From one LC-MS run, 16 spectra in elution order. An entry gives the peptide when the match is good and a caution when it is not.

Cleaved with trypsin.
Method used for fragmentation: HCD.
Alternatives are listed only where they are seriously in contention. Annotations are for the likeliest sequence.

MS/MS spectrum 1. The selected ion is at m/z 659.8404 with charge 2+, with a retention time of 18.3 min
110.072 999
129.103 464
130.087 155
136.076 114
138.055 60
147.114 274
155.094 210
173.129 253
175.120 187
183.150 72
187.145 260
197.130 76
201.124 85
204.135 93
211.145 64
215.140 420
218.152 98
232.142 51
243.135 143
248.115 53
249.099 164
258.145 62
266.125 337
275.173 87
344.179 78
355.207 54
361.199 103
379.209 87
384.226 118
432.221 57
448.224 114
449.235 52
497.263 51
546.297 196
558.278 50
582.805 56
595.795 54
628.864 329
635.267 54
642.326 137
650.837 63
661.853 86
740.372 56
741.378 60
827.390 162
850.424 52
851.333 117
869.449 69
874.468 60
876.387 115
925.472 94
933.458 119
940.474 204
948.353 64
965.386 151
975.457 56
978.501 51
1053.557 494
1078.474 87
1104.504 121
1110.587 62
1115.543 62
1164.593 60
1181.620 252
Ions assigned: immonium H = 110.072, y(1)-H2O = 129.103, y(1)-NH3 = 130.087, y(1) = 147.114, internal-TV-CO = 173.129, internal-IT-CO = 187.145, internal-IT-H2O = 197.130, internal-TV = 201.124, y(2) = 204.135, internal-IT = 215.140, b(2)-H2O = 248.115, b(2)-NH3 = 249.099, b(2) = 266.125, b(3)-H2O = 361.199, b(3) = 379.209, b(10) 2+ = 558.278, y(11)-NH3 2+ = 582.805, prec-H2O 2+ = 650.837, y(8) = 827.390, y(9) = 940.474, y(10) = 1053.557, b(10) = 1115.543, y(11)-NH3 = 1164.593, y(11) = 1181.620
Suggested sequence: HQLITATVNDGK + a sodium ion in place of a proton (+21.982 Da) (site open)
P(correct): 0.90
Lower-ranked matches: none
Measured neutral mass: 1317.666 Da

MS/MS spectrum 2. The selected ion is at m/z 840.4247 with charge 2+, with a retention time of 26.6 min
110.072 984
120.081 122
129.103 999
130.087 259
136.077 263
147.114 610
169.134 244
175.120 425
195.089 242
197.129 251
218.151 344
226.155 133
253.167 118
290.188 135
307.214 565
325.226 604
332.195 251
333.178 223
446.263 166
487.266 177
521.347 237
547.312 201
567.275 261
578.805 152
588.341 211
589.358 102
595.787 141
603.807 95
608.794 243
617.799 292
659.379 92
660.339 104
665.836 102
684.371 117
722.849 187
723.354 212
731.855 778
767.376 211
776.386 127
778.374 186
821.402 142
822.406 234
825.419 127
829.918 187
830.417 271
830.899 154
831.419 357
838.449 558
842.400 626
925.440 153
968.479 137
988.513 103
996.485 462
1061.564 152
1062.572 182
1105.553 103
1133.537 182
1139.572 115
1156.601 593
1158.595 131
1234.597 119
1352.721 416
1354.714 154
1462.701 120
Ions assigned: nothing assigned
Suggested sequence: not identified
Measured neutral mass: 1678.835 Da

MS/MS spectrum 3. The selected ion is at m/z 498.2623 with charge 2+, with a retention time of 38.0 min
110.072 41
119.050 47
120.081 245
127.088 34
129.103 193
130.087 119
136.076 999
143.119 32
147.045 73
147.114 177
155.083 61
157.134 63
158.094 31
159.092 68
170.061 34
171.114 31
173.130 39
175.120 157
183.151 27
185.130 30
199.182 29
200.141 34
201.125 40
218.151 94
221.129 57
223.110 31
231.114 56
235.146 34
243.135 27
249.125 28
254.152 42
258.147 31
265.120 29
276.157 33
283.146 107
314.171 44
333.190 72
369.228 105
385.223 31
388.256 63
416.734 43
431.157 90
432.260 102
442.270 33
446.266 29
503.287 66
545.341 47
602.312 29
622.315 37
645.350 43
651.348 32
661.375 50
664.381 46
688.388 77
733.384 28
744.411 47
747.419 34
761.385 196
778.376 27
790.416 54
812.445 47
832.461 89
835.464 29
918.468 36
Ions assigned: immonium F = 120.081, y(1)-H2O = 129.103, y(1)-NH3 = 130.087, immonium Y = 136.076, internal-GL-CO = 143.119, y(1) = 147.114, internal-LA-CO = 157.134, internal-GL = 171.114, internal-LA = 185.130, y(2)-H2O = 200.141, y(2)-NH3 = 201.125, y(2) = 218.151, internal-T(-18.01)F = 231.114, a(2) = 235.146, y(4) = 388.256, y(8) 2+ = 416.734, y(5) = 503.287, y(7) = 733.384, b(7) = 778.376, y(8) = 832.461
Suggested sequence: YVT(-18.01)FDGLAK
P(correct): 0.85
Lower-ranked matches: anything else - 0.15
PTMs: dehydration on T3; Theoretical neutral mass: 994.5124 Da; Measured neutral mass: 994.510 Da; Order taken from the database: T3-F4, G6-L7

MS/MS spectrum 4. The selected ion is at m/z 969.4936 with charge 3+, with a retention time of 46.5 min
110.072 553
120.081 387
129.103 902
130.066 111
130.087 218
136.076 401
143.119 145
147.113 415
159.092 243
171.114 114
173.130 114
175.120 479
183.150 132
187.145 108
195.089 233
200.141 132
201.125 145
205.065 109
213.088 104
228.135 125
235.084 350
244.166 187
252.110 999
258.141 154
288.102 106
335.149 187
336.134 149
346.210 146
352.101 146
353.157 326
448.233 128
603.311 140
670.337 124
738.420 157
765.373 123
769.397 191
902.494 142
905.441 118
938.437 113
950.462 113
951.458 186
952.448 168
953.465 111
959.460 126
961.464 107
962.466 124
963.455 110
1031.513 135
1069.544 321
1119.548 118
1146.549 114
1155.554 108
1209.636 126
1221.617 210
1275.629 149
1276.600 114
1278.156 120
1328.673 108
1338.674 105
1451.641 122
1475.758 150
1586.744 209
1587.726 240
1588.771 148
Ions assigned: immonium H = 110.072, immonium F = 120.081, y(1)-H2O = 129.103, y(1)-NH3 = 130.087, immonium Y = 136.076, internal-IG-CO = 143.119, y(1) = 147.113, internal-IG = 171.114, internal-LS-CO = 173.130, internal-GH = 195.089, internal-VQ-CO = 200.141, internal-LS = 201.125, internal-VQ = 228.135, b(2)-NH3 = 235.084, b(2) = 252.110, y(2)-NH3 = 258.141, b(3)-H2O = 335.149, b(3)-NH3 = 336.134, y(3) = 346.210, b(3) = 353.157, b(4)-H2O = 448.233, y(5) = 603.311, b(6) = 670.337, b(7) = 769.397, y(8) = 902.494, b(9)-NH3 = 950.462, y(19) 2+ = 1069.544, b(11) = 1155.554, y(11) = 1209.636, y(13) = 1475.758
Suggested sequence: NHTIGFVPTMGYLHEGHLSLVQEAQK
P(correct): 0.90
Lower-ranked matches: none
PTMs: none; Theoretical neutral mass: 2905.4545 Da; Measured neutral mass: 2905.459 Da; Cleavage: one end was not made by the enzyme; Order taken from the database: N1-H2, I4-F6, P8-G11, Y12-L13, H14-E15, G16-L18, S19-V21, Q22-E23, A24-Q25

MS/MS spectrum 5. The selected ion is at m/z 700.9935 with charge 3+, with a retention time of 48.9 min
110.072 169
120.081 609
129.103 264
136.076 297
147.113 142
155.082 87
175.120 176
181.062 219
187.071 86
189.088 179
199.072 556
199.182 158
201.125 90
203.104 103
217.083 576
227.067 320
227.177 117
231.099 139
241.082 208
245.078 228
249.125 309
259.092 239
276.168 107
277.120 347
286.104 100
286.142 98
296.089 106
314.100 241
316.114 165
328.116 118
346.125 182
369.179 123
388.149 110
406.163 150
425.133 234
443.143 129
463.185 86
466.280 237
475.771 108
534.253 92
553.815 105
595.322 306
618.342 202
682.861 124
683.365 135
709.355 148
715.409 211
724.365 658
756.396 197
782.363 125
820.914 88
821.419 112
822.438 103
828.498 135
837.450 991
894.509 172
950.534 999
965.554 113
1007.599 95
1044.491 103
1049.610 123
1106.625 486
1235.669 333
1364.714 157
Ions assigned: nothing assigned
Suggested sequence: unknown
Measured neutral mass: 2099.959 Da

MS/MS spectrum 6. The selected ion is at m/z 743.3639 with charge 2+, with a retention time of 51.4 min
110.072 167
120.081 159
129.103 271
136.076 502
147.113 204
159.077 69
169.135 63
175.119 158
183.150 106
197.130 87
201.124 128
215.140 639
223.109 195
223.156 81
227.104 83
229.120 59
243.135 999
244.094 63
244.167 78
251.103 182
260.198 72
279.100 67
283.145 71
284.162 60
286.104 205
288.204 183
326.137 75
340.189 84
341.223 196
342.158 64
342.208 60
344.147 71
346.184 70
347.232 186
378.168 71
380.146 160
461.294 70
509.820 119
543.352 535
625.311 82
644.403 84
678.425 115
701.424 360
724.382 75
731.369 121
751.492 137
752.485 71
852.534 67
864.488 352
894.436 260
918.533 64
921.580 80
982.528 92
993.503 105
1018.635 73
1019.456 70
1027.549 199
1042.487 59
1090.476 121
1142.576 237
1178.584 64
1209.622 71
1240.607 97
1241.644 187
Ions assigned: immonium Y = 136.076, y(1) = 175.119, a(2) = 223.109, b(2) = 251.103, y(2) = 288.204, b(3) = 380.146, y(7) = 731.369, y(8) = 894.436, y(9) = 993.503
Suggested sequence: SYELVYGVGDDIR
P(correct): 0.90
Lower-ranked matches: none
PTMs: none; Theoretical neutral mass: 1484.7147 Da; Measured neutral mass: 1484.713 Da; Cleavage: one end was not made by the enzyme; Order taken from the database: S1-Y2, G7-D11

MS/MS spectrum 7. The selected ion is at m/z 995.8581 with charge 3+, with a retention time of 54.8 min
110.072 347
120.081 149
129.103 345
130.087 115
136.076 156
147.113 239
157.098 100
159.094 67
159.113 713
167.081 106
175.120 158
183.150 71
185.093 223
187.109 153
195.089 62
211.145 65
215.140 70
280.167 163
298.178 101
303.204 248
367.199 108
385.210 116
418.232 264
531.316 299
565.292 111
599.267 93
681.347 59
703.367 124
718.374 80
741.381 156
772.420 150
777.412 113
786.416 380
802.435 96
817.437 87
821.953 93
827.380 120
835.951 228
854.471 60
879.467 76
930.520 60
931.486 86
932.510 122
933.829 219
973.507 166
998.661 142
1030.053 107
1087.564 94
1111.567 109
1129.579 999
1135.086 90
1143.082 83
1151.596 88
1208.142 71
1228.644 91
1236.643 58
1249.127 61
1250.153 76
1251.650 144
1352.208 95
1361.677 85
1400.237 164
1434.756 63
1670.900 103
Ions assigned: immonium H = 110.072, y(1)-H2O = 129.103, y(1)-NH3 = 130.087, y(1) = 147.113, internal-VG = 157.098, a(2) = 159.113, internal-PS-H2O = 167.081, internal-IP-CO = 183.150, internal-PS = 185.093, b(2) = 187.109, internal-IP = 211.145, internal-PSL-H2O = 280.167, internal-PSL = 298.178, y(3) = 303.204, internal-PSLS = 385.210, y(4) = 418.232, y(5) = 531.316, y(11) 2+ = 565.292, internal-PTEVGD = 599.267, y(7) = 703.367, y(8) = 802.435, b(16) 2+ = 879.467, y(9) = 931.486, y(26) 3+ = 933.829, y(18) 2+ = 973.507, y(19) 2+ = 1030.053, y(20) 2+ = 1087.564, y(11)-H2O = 1111.567, y(11) = 1129.579, y(21)-NH3 2+ = 1143.082, y(21) 2+ = 1151.596, y(22) 2+ = 1208.142, y(12) = 1228.644, y(23) 2+ = 1251.650, y(26) 2+ = 1400.237
Suggested sequence: SVPSLSLQDIPREPTHVPTEVGDIN(+0.98)GVK
P(correct): 0.99
Lower-ranked matches: none
PTMs: deamidation on N25; Theoretical neutral mass: 2984.5455 Da; Measured neutral mass: 2984.552 Da; Order taken from the database: S1-V2, P3-L5, P11-H16, P18-T19, G22-D23, G26-V27

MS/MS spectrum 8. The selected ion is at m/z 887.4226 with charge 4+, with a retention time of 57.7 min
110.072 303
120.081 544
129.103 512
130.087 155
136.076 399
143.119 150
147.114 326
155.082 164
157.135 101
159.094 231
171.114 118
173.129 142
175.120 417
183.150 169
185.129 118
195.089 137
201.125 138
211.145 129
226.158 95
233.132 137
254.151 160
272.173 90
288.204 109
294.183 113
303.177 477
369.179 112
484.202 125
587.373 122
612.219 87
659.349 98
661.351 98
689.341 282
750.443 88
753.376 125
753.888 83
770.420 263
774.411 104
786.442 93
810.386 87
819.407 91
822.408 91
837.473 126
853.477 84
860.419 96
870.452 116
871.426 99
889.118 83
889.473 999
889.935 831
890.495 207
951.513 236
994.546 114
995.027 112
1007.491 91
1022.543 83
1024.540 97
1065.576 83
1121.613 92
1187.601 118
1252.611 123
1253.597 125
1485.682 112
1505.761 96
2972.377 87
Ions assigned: nothing assigned
Suggested sequence: no peptide assigned
Measured neutral mass: 3545.661 Da

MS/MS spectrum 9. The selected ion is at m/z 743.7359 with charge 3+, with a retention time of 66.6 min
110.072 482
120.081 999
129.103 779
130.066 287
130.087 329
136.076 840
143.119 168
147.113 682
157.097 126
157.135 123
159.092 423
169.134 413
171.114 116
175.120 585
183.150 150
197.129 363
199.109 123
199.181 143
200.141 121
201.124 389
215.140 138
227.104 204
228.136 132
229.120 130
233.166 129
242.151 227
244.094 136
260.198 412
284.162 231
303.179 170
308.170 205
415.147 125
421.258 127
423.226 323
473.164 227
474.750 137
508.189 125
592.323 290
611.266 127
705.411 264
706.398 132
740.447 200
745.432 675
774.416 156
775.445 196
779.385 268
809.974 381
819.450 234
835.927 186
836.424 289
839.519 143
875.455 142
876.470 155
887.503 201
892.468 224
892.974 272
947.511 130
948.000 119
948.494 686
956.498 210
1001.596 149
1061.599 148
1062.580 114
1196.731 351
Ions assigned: immonium H = 110.072, immonium F = 120.081, a(2) = 169.134, y(1) = 175.120, b(2) = 197.129, b(3) = 284.162, internal-SPDD = 415.147, internal-DPPL = 423.226, b(6) = 611.266, y(6) = 740.447, y(14) 2+ = 809.974, y(7) = 839.519, y(10) = 1196.731
Suggested sequence: PVSPDDPPLDPFLVHTLTIR
P(correct): 0.90
Lower-ranked matches: none
PTMs: none; Theoretical neutral mass: 2228.1841 Da; Measured neutral mass: 2228.186 Da; Order taken from the database: P1-V2, P4-D6, P7-D10, P11-L13, H15-I19

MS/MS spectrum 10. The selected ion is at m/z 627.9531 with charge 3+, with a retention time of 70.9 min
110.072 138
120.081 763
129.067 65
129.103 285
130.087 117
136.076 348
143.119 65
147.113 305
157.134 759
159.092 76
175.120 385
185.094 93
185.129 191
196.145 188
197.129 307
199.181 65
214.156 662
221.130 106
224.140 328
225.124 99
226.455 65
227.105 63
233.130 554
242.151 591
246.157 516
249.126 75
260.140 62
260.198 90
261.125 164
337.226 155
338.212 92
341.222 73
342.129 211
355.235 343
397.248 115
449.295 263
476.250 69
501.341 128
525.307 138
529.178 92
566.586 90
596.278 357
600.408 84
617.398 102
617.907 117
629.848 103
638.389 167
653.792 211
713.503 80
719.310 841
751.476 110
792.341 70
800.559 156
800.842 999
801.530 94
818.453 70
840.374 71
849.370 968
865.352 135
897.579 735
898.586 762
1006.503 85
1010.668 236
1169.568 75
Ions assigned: immonium F = 120.081, immonium Y = 136.076, a(2) = 157.134, y(1) = 175.120, b(2) = 185.129, internal-PY-CO = 233.130, y(2) = 246.157, internal-PY = 261.125, y(4) = 476.250, y(14) 3+ = 566.586, y(10) 2+ = 596.278, y(11) 2+ = 653.792, y(12) 2+ = 719.310, y(13) 2+ = 800.842, y(14)-H2O 2+ = 840.374, y(14) 2+ = 849.370
Suggested sequence: ALPYMDFVFGNETEAR + a sodium ion in place of a proton (+21.982 Da) (site open)
P(correct): 0.90
Lower-ranked matches: none
Measured neutral mass: 1880.837 Da

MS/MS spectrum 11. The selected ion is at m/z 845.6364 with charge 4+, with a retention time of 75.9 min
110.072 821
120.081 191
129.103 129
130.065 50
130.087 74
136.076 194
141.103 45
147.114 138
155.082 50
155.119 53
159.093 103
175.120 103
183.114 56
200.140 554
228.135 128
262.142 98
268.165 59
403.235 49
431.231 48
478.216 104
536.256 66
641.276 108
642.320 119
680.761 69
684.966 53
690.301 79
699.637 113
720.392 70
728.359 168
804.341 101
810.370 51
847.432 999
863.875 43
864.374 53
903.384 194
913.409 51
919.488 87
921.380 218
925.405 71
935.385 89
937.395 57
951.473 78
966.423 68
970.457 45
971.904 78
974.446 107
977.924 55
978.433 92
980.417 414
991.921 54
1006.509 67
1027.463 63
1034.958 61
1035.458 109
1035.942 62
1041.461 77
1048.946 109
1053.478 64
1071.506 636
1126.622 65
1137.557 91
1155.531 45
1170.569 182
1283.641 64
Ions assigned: nothing assigned
Suggested sequence: none found
Measured neutral mass: 3378.516 Da

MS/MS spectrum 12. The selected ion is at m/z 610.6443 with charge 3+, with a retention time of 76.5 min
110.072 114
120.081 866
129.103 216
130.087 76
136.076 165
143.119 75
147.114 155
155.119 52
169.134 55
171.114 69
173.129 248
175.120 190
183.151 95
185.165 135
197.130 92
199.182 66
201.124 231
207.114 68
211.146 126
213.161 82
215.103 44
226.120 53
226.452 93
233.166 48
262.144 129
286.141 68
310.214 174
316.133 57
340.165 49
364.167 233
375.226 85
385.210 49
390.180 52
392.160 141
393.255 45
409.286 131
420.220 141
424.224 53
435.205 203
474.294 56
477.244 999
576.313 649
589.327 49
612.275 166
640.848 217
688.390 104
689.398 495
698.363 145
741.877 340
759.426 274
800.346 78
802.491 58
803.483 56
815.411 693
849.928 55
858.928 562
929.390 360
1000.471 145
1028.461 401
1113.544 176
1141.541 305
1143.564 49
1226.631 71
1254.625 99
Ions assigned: immonium F = 120.081, a(2) = 173.129, y(1) = 175.120, internal-VI-CO = 185.165, b(2) = 201.124, internal-VI = 213.161, y(4) = 420.220, y(5) = 477.244, y(6) = 576.313, y(12) 2+ = 640.848, y(7) = 689.398, y(13) 2+ = 698.363, y(14) 2+ = 741.877, b(7) = 800.346, y(15) 2+ = 815.411, y(16)-H2O 2+ = 849.928, y(16) 2+ = 858.928, b(8) = 929.390, a(9) = 1000.471, b(9) = 1028.461, a(10) = 1113.544, b(10) = 1141.541, a(11) = 1226.631, b(11) = 1254.625
Suggested sequence: LSFSDIDEVILVGGSTR + a sodium ion in place of a proton (+21.982 Da) (site open)
P(correct): 0.90
Lower-ranked matches: none
Measured neutral mass: 1828.911 Da

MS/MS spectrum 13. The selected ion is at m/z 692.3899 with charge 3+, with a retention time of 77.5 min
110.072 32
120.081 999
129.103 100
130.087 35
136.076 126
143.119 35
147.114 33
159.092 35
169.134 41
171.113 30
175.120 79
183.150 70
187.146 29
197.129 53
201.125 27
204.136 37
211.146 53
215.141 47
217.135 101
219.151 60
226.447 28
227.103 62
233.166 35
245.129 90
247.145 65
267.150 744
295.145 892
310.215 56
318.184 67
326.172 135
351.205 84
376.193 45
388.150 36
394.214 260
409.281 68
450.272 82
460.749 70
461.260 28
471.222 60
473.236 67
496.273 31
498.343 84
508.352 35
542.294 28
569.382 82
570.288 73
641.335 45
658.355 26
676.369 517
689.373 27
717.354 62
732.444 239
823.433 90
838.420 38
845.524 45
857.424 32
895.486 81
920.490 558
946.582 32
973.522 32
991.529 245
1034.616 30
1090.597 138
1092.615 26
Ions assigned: immonium F = 120.081, immonium Y = 136.076, a(2) = 169.134, y(1) = 175.120, b(2) = 197.129, b(3) = 310.215, internal-TGND = 388.150, b(4) = 409.281, y(4) = 498.343, b(5) = 508.352, y(5) = 569.382, y(6) = 732.444, y(7) = 845.524, b(9) = 895.486, y(8) = 946.582
Suggested sequence: VPIVVTGNDFSTLYAPLIR
P(correct): 0.98
Lower-ranked matches: none
PTMs: none; Theoretical neutral mass: 2074.1463 Da; Measured neutral mass: 2074.148 Da; Order taken from the database: V1-P2, T6-D9, F10-S11, P16-I18

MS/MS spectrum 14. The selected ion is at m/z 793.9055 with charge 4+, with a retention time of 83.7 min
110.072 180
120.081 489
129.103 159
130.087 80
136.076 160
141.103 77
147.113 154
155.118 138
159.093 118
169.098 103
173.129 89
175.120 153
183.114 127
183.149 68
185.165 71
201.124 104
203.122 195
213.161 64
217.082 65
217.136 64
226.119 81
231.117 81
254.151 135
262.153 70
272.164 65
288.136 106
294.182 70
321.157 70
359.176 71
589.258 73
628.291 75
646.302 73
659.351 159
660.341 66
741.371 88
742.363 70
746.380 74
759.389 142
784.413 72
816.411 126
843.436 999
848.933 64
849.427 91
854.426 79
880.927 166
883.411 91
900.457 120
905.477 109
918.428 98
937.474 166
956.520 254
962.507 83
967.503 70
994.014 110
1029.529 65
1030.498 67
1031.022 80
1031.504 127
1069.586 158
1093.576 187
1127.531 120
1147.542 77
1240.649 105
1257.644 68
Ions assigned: nothing assigned
Suggested sequence: unknown
Measured neutral mass: 3171.593 Da

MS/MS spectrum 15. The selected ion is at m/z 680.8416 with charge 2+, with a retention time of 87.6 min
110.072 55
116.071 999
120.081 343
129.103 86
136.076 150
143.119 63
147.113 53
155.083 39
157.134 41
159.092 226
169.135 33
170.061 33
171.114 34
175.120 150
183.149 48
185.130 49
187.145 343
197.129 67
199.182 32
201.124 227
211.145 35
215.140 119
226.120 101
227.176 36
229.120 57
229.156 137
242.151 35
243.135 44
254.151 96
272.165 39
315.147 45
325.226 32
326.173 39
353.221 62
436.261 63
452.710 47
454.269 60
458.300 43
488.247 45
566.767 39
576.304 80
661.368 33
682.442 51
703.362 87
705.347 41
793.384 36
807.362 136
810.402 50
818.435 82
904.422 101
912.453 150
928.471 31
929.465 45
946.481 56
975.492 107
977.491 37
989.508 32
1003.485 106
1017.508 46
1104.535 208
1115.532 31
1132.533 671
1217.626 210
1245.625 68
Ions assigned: y(1) = 116.071, immonium W = 159.092, internal-PV-CO = 169.135, internal-PV = 197.129, a(2) = 201.124, y(2)-H2O = 211.145, internal-EL-CO = 215.140, b(2) = 229.120, y(2) = 229.156, internal-QI = 242.151, internal-EL = 243.135, internal-WQ = 315.147, internal-PVE = 326.173, y(6) = 705.347, b(6) = 807.362, y(7) = 818.435, b(7) = 904.422, y(8)-H2O = 928.471, y(8)-NH3 = 929.465, y(8) = 946.481, a(8) = 975.492, b(8) = 1003.485, a(9) = 1104.535, y(9)-NH3 = 1115.532, b(9) = 1132.533, a(10) = 1217.626, b(10) = 1245.625
Suggested sequence: DIWQIEPVELP with a sodium ion in place of a proton (+21.982 Da) (unlocalised)
P(correct): 0.90
Lower-ranked matches: none
Measured neutral mass: 1359.669 Da

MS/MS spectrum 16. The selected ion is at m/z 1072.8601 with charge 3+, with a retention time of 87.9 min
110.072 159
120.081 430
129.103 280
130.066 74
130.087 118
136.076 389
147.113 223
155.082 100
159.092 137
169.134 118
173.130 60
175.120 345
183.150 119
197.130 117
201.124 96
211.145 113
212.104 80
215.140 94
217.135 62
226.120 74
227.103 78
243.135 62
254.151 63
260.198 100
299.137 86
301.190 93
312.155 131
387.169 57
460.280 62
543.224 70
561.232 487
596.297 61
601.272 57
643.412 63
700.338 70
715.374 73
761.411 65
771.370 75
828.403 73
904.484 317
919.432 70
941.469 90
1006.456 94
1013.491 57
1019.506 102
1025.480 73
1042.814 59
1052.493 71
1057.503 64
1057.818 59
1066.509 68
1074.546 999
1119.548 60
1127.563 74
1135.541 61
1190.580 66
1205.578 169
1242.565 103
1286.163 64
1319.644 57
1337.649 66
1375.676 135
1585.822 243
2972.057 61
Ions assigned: immonium H = 110.072, immonium F = 120.081, immonium W = 159.092, y(1) = 175.120, b(2)-H2O = 197.130, b(2) = 215.140, b(3)-H2O = 254.151, b(11) 2+ = 596.297, y(8) = 919.432, y(9) = 1006.456, prec-NH3 3+ = 1066.509, y(10) = 1119.548, y(11) = 1190.580, y(12)-H2O = 1319.644, y(12) = 1337.649
Suggested sequence: LTGHGHFVQDVVLSSDGQFALSGSWDGELR as its M+2 isotope
P(correct): 0.85
Lower-ranked matches: anything else - 0.15
PTMs: none; Theoretical neutral mass: 3213.5479 Da; Measured neutral mass: 3215.558 Da (M+2 peak); Order taken from the database: L1-T2, G3-V11, V12-Q18, G23-L29